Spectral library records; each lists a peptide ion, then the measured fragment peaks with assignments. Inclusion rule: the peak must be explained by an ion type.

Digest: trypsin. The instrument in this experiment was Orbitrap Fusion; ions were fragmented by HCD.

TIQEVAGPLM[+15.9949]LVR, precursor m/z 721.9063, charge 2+
175.12 41 y1
187.14 83 a2
215.14 35 b2
343.20 35 b3
357.18 41 int(QEV)
472.24 38 b4
737.47 57 y7-CH4SO
744.44 34 y6
801.46 61 y7
808.50 53 y8-CH4SO
872.50 100 y8
971.57 46 y9
Confidence: 0.99

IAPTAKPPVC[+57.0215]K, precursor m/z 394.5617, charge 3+
129.10 100 y1-H2O
130.09 18 y1-NH3
141.10 8 int(AP-CO)
147.11 42 y1
157.13 56 a2
169.10 8 int(AP)
171.11 21 int(PT-CO)
181.10 13 int(PT-H2O)
185.13 22 b2
199.11 14 int(PT)
200.14 16 int(AK)
252.13 13 y4 2+
301.19 9 int(TAK)
307.14 21 y2
398.24 8 int(PTAK)
450.75 10 y8 2+
499.28 9 y9 2+
503.26 16 y4
600.32 87 y5
728.41 9 y6
799.45 10 y7
900.50 14 y8
Confidence: 0.99